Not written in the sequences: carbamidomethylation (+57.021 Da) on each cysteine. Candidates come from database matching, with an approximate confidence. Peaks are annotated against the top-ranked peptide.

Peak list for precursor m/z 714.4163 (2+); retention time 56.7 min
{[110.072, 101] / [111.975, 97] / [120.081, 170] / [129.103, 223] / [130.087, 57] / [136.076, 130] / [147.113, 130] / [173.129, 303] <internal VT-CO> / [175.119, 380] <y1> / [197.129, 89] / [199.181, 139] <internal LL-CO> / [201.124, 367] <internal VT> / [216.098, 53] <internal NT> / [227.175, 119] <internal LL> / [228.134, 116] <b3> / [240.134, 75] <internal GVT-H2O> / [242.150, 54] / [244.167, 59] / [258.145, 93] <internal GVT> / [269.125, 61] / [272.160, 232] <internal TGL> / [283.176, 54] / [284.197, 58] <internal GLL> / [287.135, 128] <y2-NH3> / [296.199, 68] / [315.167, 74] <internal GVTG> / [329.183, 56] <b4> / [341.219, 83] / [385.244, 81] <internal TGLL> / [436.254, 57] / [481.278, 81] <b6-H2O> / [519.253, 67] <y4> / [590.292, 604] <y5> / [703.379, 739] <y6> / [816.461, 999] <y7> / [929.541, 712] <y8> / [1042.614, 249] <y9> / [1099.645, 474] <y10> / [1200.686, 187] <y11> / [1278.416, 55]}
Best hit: AGVTGLLLIANTER (very high, 99%)
Calculated monoisotopic mass: 1426.8144 Da; Error: +2.6 ppm; Share of listed intensity explained: 81%; Bond coverage: 9 of 13; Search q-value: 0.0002; Protein: Flagellar Assembly Protein A N-terminal region domain-containing protein (TPE_0147, S5ZXB0); Protein positions: 263-276; Measured neutral mass: 1426.818 Da; Residues the ladder does not order: A1-V3, N11-E13

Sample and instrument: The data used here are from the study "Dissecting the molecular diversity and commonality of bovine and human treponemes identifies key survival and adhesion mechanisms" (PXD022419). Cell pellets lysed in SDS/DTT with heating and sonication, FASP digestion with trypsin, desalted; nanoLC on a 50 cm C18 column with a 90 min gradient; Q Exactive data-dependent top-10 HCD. Sample details: organism: Treponema pedis; material: cell pellet. The protease here was trypsin. Instrument | Q Exactive.